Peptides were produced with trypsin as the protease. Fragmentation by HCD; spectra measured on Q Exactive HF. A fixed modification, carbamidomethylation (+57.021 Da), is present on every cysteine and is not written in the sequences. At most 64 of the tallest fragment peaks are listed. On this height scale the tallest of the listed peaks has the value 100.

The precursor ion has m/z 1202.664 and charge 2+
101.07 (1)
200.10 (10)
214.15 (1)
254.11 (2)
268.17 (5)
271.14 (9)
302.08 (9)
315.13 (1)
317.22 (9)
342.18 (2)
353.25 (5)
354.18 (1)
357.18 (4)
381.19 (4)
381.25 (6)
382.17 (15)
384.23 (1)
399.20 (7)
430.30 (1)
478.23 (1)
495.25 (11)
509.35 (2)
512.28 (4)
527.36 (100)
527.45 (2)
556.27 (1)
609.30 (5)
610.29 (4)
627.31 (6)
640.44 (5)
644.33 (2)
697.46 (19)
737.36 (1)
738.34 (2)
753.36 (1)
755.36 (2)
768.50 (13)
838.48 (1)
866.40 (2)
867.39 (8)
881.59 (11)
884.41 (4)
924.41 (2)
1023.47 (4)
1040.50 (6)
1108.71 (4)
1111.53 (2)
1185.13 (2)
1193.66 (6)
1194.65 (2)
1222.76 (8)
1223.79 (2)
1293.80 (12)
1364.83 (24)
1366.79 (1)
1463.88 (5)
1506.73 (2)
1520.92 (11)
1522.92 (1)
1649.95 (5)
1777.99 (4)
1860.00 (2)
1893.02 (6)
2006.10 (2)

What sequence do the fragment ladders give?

Precursor neutral mass is 2403.313 Da (m/z 1202.664, charge state 2+).

The y ladder begins at 19.018 (water plus a proton) and is read from the C-terminus:
y 317.22: +298.20 = a gap of unknown composition
y 430.30: +113.08 = L/I
y 527.36: +97.06 = P
y 640.44: +113.08 = L/I
y 697.46: +57.02 = G
y 768.50: +71.04 = A
y 881.59: +113.09 = L/I
y 1108.71: +227.12 = a gap consistent with A + R, or L/I + N, or Q + V
y 1222.76: +114.05 = N
y 1293.80: +71.04 = A
y 1364.83: +71.03 = A
y 1463.88: +99.05 = V
y 1649.95: +186.07 = a gap consistent with W, or A + D, or E + G
y 1893.02: +243.07 = a gap consistent with D + Q, or E + N
y 2006.10: +113.08 = L/I
Remainder from the last y ion to MH+: 398.22 = a gap of unknown composition

The b series is read from the N-terminus and starts from a proton (1.007):
b2 200.10: +199.09 = a gap consistent with A + Q
b3 271.14: +71.04 = A
b4 399.20: +128.06 = Q
b5 512.28: +113.08 = L/I
b6 627.31: +115.03 = D
b7 755.36: +128.05 = Q
b8 884.41: +129.05 = E
b 1040.50: +156.09 = a gap consistent with R, or G + V
b 1111.53: +71.03 = A

From b 884.41, y 1463.88 and the neutral mass: 57.04 = G

Result: [199.09 Da]AQLDQEGVAAN[227.12 Da]LAGLPL[298.20 Da], incomplete where a mass is shown. Read L as L or I.

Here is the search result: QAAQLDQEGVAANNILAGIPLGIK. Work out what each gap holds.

199.09 = QA (calculated 199.096)
227.12 = NI (calculated 227.127)
298.20 = GIK (calculated 298.200)
Whole peptide: calculated 2403.312 Da, measured 2403.313.

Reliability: confident, 99%
Matched peaks:
- 527.36: y(5)
- 1364.83: y(14)
- 697.46: y(7)
- 382.17: b(4)-NH3
- 768.50: y(8)
- 1293.80: y(13)
- 1520.92: y(16)
- 881.59: y(9)
- 495.25: b(5)-NH3
- 200.10: b(2)
- 271.14: b(3)
- 317.22: y(3)
- 1222.76: y(12)
- 867.39: b(8)-NH3
- 399.20: b(4)
- 381.25: int(GIPL)
- 1040.50: b(10)
- 1893.02: y(19)
- 1193.66: prec-H2O²⁺
- 627.31: b(6)
- 268.17: int(GIP)
- 640.44: y(6)
- 1463.88: y(15)
- 1649.95: y(17)
- 609.30: b(6)-H2O
- 610.29: b(6)-NH3
- 1108.71: y(11)
- 1023.47: b(10)-NH3
- 884.41: b(8)
- 357.18: int(QLD)
- 512.28: b(5)
- 381.19: b(4)-H2O
- 1777.99: y(18)
- 924.41: b(9)-NH3
- 1506.73: b(15)-NH3
- 1111.53: b(11)
- 738.34: b(7)-NH3
- 866.40: b(8)-H2O
- 342.18: int(NNI)
- 2006.10: y(20)
- 755.36: b(7)
- 254.11: b(3)-NH3
- 384.23: int(AAQL)
- 430.30: y(4)
- 315.13: int(QEG)
- 737.36: b(7)-H2O
- 101.07: a(1)